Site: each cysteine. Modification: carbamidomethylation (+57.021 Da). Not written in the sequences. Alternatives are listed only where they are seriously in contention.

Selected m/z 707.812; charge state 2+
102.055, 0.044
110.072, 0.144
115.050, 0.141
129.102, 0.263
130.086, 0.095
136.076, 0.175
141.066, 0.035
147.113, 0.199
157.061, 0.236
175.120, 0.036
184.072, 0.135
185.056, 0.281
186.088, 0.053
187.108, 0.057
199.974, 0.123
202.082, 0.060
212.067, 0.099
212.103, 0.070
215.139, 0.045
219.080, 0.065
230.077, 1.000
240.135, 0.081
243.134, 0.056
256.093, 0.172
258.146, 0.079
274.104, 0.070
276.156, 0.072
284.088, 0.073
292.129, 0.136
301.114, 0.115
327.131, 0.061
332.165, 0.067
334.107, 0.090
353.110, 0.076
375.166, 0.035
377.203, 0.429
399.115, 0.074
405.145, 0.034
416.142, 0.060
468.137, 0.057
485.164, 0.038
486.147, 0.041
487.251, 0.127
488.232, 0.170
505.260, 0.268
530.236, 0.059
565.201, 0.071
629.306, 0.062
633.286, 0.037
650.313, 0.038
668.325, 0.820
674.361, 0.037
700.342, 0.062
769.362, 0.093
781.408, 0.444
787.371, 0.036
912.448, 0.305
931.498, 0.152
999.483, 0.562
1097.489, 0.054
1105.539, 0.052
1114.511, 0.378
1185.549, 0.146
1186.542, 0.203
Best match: NN[Deamidated]ADSMIYQTEK, fairly confident, 85%; or N[Deamidated]NADSMIYQTEK, doubtful, 15%
Localization is not certain.
Modified residues: deamidation on N2
Calculated mass: 1413.6082 Da
Cleavages seen: 10 of 11
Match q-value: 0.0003
From protein: Chaperone protein DnaK (dnaK, A0A0B7GVT9)
Neutral mass: 1413.609 Da
Assignments, assuming the first: 147.113 (y1), 276.156 (y2), 377.203 (y3), 505.260 (y4), 668.325 (y5), 781.408 (y6), 912.448 (y7), 999.483 (y8), 1114.511 (y9), 1185.549 (y10), 230.077 (b2), 301.114 (b3), 416.142 (b4), 129.102 (y1-H2O), 130.086 (y1-NH3), 258.146 (y2-H2O), 487.251 (y4-H2O), 488.232 (y4-NH3), 650.313 (y5-H2O), 1097.489 (y9-NH3), 212.067 (b2-H2O), 284.088 (b3-NH3), 399.115 (b4-NH3), 485.164 (b5-H2O), 486.147 (b5-NH3), 202.082 (a2), 219.080 (int. SM), 256.093 (int. ADS-H2O), 274.104 (int. ADS), 292.129 (int. YQ), 332.165 (int. SMI), 334.107 (int. DSM), 405.145 (int. ADSM), 102.055 (imm. E), 136.076 (imm. Y), 1186.542 (y10 iso1)

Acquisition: The sample: organism: Treponema phagedenis; material: cell pellet. Enzyme used for proteolysis: trypsin. MS instrument: Q Exactive.